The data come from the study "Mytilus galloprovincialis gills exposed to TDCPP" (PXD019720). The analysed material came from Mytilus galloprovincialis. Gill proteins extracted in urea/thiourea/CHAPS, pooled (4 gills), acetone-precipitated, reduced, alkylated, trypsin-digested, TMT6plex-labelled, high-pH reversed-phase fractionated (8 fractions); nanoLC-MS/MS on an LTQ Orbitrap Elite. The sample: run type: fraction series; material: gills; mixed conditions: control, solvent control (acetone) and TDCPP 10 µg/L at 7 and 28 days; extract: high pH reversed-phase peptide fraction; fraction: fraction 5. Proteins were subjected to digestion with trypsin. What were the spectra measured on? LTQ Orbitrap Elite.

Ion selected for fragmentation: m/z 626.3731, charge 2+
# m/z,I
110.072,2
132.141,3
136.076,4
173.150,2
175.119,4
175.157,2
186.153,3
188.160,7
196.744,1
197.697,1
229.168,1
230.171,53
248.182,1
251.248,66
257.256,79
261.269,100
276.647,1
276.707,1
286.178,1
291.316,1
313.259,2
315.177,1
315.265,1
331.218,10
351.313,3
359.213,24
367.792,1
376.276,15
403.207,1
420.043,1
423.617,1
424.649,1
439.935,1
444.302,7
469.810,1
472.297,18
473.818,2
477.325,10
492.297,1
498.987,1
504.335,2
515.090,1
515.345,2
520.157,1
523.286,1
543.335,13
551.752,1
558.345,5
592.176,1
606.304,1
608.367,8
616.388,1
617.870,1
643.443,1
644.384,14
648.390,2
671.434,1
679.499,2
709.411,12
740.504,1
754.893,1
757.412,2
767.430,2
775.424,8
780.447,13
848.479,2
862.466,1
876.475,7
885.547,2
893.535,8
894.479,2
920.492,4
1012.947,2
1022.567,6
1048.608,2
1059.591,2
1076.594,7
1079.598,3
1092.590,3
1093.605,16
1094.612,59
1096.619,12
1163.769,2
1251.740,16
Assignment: [TMT6plex]-EIATMTK[TMT6plex] (50%) / [TMT6plex]-EITAMTK[TMT6plex] (20%)
Explained peaks under the best match:
230.171 whole tag
286.178 int. IAT
331.218 a1
359.213 b1
376.276 y1
444.302 a2
472.297 b2
477.325 y2
515.345 a3
543.335 b3
608.367 y3
616.388 a4
644.384 b4
709.411 y4
757.412 b5-H2O
775.424 b5
780.447 y5
848.479 a6
876.475 b6
893.535 y6
1251.740 prec